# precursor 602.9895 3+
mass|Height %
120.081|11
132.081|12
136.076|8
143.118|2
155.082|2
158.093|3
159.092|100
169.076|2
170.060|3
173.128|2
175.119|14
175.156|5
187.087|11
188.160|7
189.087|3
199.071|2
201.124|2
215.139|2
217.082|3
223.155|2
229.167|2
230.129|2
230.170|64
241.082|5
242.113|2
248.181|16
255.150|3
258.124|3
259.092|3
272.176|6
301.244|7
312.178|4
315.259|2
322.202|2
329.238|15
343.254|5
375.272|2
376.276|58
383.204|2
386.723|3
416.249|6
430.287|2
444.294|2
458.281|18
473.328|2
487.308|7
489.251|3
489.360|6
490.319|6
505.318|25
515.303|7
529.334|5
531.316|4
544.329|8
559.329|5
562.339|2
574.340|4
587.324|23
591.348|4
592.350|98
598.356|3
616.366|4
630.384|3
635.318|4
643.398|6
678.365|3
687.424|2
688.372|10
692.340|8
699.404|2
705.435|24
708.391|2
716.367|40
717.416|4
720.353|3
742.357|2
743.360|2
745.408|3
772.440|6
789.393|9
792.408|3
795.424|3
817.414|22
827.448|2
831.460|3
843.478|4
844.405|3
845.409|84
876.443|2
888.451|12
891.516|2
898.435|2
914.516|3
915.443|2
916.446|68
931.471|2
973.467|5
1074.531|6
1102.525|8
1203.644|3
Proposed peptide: (tmt)-VEEEEAWISEK(tmt), probability 0.99
Theoretical neutral mass: 1805.9453 Da
Error: +0.8 ppm
Matched intensity: 72%
Backbone bonds with an ion: 10 of 10
Order not shown by the fragments: none
Peak assignments: [(159.092, "Imm-W"), (173.128, "IS-CO internal"), (189.087, "SE-CO internal"), (199.071, "SE-H2O internal"), (201.124, "IS internal"), (217.082, "SE internal"), (230.129, "AW-CO internal"), (230.170, "intact tag"), (241.082, "EE-H2O internal"), (258.124, "AW internal"), (259.092, "EE internal"), (301.244, "a1"), (329.238, "b1"), (376.276, "y1"), (430.287, "a2"), (458.281, "b2"), (487.308, "y2-H2O"), (505.318, "y2"), (559.329, "a3"), (574.340, "y3-H2O"), (587.324, "b3"), (592.350, "y3"), (687.424, "y4-H2O"), (688.372, "a4"), (705.435, "y4"), (716.367, "b4"), (817.414, "a5"), (845.409, "b5"), (888.451, "a6"), (891.516, "y5"), (898.435, "b6-H2O"), (916.446, "b6"), (1074.531, "a7"), (1102.525, "b7")]

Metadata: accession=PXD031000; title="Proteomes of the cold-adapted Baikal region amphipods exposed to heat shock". The sample: organism: Eulimnogammarus verrucosus; material: whole body; mixed conditions: heat shock (24.6 °C, 24 h), control 6 °C before and after exposition, pooled reference. The proteins were cleaved with trypsin. The experiment used Q Exactive as its mass spectrometer. Fragments with a clear isotope pattern were recalculated as singly charged ions.